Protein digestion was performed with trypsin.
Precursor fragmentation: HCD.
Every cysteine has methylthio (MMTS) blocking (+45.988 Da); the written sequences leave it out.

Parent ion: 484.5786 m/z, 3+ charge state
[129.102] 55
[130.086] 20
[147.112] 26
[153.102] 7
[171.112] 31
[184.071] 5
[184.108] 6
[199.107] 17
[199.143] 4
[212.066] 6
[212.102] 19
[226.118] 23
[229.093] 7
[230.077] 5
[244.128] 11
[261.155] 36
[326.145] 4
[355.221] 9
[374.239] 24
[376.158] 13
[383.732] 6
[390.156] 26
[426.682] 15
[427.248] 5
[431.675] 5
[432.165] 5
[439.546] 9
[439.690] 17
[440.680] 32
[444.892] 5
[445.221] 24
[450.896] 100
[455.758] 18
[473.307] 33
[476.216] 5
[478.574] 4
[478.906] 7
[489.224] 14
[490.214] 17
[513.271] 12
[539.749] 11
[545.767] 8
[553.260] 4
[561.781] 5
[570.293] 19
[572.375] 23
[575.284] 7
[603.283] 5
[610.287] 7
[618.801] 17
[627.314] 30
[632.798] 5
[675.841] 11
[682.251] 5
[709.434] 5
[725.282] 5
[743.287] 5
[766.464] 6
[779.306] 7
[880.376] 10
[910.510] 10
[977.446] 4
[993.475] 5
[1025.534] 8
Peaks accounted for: y1-H2O at 129.102; y1-NH3 at 130.086; y1 at 147.112; a2 at 171.112; PN-CO internal at 184.108; b2 at 199.107; VV internal at 199.143; PN internal at 212.102; NN internal at 229.093; ND internal at 230.077; y2-NH3 at 244.128; y2 at 261.155; PNN internal at 326.145; y6^2+ at 355.221; y3 at 374.239; y7^2+ at 383.732; y8^2+ at 427.248; b9-H2O^2+ at 431.675; b9-NH3^2+ at 432.165; b9^2+ at 440.680; y13^3+ at 450.896; y9^2+ at 455.758; y4 at 473.307; parent-H2O^3+ at 478.574; parent-NH3^3+ at 478.906; b10^2+ at 490.214; y10^2+ at 513.271; b11^2+ at 539.749; y11-NH3^2+ at 561.781; y11^2+ at 570.293; y5 at 572.375; y12-NH3^2+ at 618.801; y12^2+ at 627.314; y13^2+ at 675.841; y6 at 709.434; b8-H2O at 725.282; b8 at 743.287; y9 at 910.510; y10 at 1025.534
Peptide call: TPNNDGSGHVVLNK
ID confidence: 99%
Molecular formula: C60H98N20O22; Calculated mass: 1450.7165 Da; Matched intensity: 74%; Order not fixed by the main ion series: none